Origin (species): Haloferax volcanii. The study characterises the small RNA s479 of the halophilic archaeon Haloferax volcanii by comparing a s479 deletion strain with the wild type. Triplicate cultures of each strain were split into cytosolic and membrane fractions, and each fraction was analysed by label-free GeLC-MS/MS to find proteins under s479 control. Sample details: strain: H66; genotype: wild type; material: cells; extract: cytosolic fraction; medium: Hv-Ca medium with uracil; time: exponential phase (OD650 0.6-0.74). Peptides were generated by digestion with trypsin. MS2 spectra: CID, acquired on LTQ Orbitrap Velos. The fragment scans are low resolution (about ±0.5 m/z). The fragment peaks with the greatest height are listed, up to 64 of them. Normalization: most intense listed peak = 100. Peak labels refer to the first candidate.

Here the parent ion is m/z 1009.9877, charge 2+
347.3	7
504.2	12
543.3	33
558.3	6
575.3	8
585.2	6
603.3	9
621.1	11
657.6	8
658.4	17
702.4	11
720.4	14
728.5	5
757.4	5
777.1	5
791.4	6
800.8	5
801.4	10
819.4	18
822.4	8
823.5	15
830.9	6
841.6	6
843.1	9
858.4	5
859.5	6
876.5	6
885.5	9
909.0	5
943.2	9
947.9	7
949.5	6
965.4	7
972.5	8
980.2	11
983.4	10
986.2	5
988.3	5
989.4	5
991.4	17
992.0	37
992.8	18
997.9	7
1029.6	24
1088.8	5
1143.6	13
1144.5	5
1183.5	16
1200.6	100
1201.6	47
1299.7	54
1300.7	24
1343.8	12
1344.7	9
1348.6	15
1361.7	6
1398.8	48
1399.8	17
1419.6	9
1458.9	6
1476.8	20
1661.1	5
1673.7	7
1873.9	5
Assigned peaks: 1200.6 y12; 1299.7 y13; 1398.8 y14; 1201.6 y12 iso1; 543.3 y5; 1300.7 y13 iso1; 1029.6 y10; 1476.8 b15; 819.4 b8; 658.4 y6; 1399.8 y14 iso1; 1183.5 y12-NH3; 720.4 b7; 1143.6 y11; 504.2 b5-H2O; 1343.8 b14-H2O; 621.1 b6; 702.4 b7-H2O; 801.4 b8-H2O; 1344.7 b14-H2O iso1; 603.3 b6-H2O; 885.5 y8; 972.5 y9 or b10-H2O; 347.3 y3; 791.4 a8; 1361.7 b14; 830.9 y16++; 876.5 b9; 1144.5 y11 iso1; 757.4 y7; 858.4 b9-H2O
Sequence: EGGDYVVVGNGSQVDPVAEK, confident
Mods: none
Chemical formula: C86H135N23O33
Precursor error: +0.8 ppm
Bonds covered: 11 of 19
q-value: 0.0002
From protein: IMP cyclohydrolase (purO, A0A8T5CWI1)
Residues: 58-77
Species: Haloferax volcanii
Residues the ladder does not order: E1-D4, Y5-V6, G11-S12, P16-V17, A18-K20